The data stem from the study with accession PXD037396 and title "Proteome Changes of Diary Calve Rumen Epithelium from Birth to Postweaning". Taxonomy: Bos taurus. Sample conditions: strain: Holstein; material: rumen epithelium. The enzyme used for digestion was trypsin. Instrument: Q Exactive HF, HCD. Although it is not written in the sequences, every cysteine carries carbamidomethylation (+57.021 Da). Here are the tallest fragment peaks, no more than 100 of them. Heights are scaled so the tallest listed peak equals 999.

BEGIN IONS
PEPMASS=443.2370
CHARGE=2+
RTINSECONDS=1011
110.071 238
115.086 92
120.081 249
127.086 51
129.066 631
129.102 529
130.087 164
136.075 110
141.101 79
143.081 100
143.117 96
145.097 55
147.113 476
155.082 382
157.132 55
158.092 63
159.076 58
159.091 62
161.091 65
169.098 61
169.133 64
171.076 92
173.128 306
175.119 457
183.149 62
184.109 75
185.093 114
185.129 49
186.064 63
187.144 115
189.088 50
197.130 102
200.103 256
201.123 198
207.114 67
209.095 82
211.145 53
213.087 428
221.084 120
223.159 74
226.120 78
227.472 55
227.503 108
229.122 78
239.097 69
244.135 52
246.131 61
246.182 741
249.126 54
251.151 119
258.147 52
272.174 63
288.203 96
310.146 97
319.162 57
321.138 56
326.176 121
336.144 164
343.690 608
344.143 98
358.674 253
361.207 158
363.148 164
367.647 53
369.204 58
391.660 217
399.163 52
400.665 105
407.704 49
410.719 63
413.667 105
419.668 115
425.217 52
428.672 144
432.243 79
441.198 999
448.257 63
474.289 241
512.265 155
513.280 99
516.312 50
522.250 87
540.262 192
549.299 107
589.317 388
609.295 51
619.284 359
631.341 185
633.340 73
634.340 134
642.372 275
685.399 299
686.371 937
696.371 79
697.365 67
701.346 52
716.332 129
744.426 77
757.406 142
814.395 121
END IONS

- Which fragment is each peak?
  147.11 (y1 +K); 246.18 (y2 +V); 361.21 (y3 +D); 474.29 (y4 +I); 589.32 (y5 +D); 686.37 (y6 +P); 343.69 (y6(2+)); 757.41 (y7 +A); 129.07 (b2 +GA); 200.10 (b3 +A); 129.10 (y1-18); 130.09 (y1-17); 344.14 (int. DID); 441.20 (int. PDID)

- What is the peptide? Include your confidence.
  GAAPDIDVK
Assignment confidence: 99%
Other candidates: none close

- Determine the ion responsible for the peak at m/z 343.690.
  The ion at m/z 343.690 is y6(2+), corresponding to the last 6 residues (PDIDVK), charge 2+.

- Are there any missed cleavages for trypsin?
  No, none.

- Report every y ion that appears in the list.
  y1, y2, y3, y4, y5, y6 and y7.